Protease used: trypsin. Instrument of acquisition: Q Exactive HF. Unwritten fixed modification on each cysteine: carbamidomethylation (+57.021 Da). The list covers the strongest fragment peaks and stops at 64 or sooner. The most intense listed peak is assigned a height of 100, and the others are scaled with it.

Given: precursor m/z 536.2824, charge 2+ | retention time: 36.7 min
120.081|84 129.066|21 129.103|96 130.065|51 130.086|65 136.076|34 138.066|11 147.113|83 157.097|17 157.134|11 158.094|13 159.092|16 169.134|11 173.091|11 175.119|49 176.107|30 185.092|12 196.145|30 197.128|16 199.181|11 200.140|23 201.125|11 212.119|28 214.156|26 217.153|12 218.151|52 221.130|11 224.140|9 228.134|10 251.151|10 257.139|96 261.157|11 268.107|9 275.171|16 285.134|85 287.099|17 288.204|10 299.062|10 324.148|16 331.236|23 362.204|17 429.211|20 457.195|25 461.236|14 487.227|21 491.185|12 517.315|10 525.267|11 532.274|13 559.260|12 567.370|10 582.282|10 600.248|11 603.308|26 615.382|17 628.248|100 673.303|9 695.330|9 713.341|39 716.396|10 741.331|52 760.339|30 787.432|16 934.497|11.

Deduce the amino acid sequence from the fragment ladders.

The precursor's neutral mass is 1070.550 Da, given m/z 536.2824 and charge 2+.

Here is the y series, read from the C-terminus and starting from water plus a proton (19.018):
y1 147.113: +128.095 = K
y2 218.151: +71.038 = A
y3 331.236: +113.085 = L/I
y? 615.382: +284.146 = perhaps F + H, or Q + R (order unknown)
y? 787.432: +172.050 = perhaps D + G (order unknown)
y? 934.497: +147.065 = F
Last y ion to MH+: 137.06 = H

b ladder, starting at 1.007 for a proton, read from the N-terminus:
b2 285.134: +284.127 = perhaps F + H (order unknown)
b? 628.248: +343.114 = an unread stretch
b? 741.331: +113.083 = L/I
Step from the last b ion to MH+ less water: 312.22 = perhaps R + R

Across the two ladders, b 628.248 to the complement of y 615.382: 171.07 = perhaps G + N (order unknown)

From these steps alone: HF{172.050}{171.07}LLAK. Any L could be I.

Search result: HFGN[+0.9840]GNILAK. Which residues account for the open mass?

The gap of 172.050 is GN[+0.9840], calculated 172.048.
The gap of 171.07 is GN, calculated 171.064.
Its calculated mass is 1070.551 Da, and the precursor gives 1070.550.

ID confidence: highly likely, 95%
Annotated peaks: imm. F = 120.08, y1-H2O = 129.10, y1-NH3 = 130.09, y1 = 147.11, y2-H2O = 200.14, y2-NH3 = 201.13, y2 = 218.15, internal NI = 228.13, a2 = 257.14, b2 = 285.13, internal N[+0.9840]GN = 287.10, b3-H2O = 324.15, y3 = 331.24, a6 = 600.25, y6 = 615.38, b6 = 628.25, a7 = 713.34, b7 = 741.33, y8 = 787.43, y9 = 934.50